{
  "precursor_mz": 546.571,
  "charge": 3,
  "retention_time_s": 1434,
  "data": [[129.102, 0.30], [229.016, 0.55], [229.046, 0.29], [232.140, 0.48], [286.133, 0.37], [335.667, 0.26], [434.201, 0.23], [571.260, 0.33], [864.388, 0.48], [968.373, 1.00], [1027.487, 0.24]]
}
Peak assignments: 232.140 y2, 286.133 y5++, 335.667 y6++, 434.201 y4, 571.260 y5, 968.373 b8
Assignment: SRAEMYDDVHSDGR - 90%
Elemental formula: C65H100N22O26S
Calculated monoisotopic mass: 1636.6900 Da
Matched intensity: 59%
Bonds covered: 4 of 13
From protein: SURP and G-patch domain-containing protein 2 (SUGP2, Q8IX01)
Residues: 49-62
Measured neutral mass: 1636.691 Da

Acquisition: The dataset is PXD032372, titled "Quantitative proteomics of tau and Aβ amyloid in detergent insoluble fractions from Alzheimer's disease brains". organism=Homo sapiens. Experimental condition: material: frontal cortex; clinical group: Alzheimer's disease. Protein digestion was performed with trypsin. Spectra were recorded on Orbitrap Eclipse using HCD fragmentation.